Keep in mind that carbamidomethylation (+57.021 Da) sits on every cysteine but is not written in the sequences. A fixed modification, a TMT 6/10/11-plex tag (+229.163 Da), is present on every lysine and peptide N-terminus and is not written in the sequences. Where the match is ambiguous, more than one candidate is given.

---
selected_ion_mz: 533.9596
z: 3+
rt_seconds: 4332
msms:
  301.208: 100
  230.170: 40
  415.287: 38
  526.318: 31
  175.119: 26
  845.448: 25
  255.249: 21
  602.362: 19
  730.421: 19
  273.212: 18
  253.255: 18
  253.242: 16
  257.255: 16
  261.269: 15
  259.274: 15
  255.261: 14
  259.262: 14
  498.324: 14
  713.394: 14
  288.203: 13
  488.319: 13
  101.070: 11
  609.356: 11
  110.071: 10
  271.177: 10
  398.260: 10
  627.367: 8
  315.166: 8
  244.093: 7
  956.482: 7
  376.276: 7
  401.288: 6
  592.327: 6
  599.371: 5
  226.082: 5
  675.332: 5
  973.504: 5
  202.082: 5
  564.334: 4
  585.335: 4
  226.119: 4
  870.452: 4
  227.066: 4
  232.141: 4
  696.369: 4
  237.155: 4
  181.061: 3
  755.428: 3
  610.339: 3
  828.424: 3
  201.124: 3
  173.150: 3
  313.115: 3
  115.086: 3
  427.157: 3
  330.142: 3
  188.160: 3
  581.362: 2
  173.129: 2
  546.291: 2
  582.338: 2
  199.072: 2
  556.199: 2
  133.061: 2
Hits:
1) APQTQDQNSIIR (prob. 99%)
Share of listed intensity explained: 65%
Bond coverage: 11 of 11
Observed mass: 1598.857 Da
Peaks accounted for: 175.119: y1+, 288.203: y2+, 401.288: y3+, 488.319: y4+, 602.362: y5+, 730.421: y6+, 845.448: y7+, 973.504: y8+, 301.208: b1+, 398.260: b2+, 526.318: b3+, 627.367: b4+, 755.428: b5+, 870.452: b6+, 271.177: y2-NH3+, 585.335: y5-NH3+, 713.394: y6-NH3+, 828.424: y7-NH3+, 956.482: y8-NH3+, 609.356: b4-H2O+, 610.339: b4-NH3+, 273.212: a1+, 498.324: a3+, 599.371: a4+, 173.129: internal SI-CO, 201.124: internal SI, 202.082: internal NS, 226.119: internal PQ, 244.093: internal QD, 315.166: internal NSI, 330.142: internal QNS, 101.070: imm Q, 230.170: tag ion

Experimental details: Sample origin: Mytilus galloprovincialis. Conditions of this sample: material: oocytes; multiplexed conditions: seawater control, DMSO 1.5 M, ethylene glycol 1.5 M, each cryoprotectant with flash freezing or monitored slow freezing; fraction: 3. For digestion, trypsin was used. The peptides were measured on LTQ Orbitrap Elite.